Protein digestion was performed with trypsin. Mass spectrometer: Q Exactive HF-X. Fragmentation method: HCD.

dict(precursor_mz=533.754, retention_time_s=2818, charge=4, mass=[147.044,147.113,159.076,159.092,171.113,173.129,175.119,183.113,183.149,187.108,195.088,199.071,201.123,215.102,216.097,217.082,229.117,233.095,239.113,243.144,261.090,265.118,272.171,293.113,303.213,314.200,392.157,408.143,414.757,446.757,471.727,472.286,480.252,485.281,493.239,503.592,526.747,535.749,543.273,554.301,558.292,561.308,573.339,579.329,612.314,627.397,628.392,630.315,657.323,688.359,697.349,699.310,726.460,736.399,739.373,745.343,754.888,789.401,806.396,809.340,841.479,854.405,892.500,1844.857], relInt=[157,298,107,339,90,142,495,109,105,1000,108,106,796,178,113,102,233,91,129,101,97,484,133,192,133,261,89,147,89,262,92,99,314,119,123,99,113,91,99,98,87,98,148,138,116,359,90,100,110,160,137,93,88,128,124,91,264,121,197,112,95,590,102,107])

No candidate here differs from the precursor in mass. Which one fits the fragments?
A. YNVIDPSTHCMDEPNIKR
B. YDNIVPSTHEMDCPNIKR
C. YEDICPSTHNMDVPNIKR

Answer: C, YEDICPSTHNMDVPNIKR.

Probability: 99%
Assignments:
- y15-NH3²⁺, 854.405
- y1, 175.119
- a2, 265.118
- y5, 627.397
- y13²⁺, 754.888
- y5²⁺, 314.200
- y14²⁺, 806.396
- b2, 293.113
- b3, 408.143
- y12-H2O²⁺, 697.349
- y2, 303.213
- y10²⁺, 612.314
- y13³⁺, 503.592
- y7, 841.479
- y6, 726.460
Probably co-isolated: GEKDIPGLTDTTVPR/3 at m/z 533.62, with y2 272.171, y4 472.286, b5 543.273, y5 573.339, y6 688.359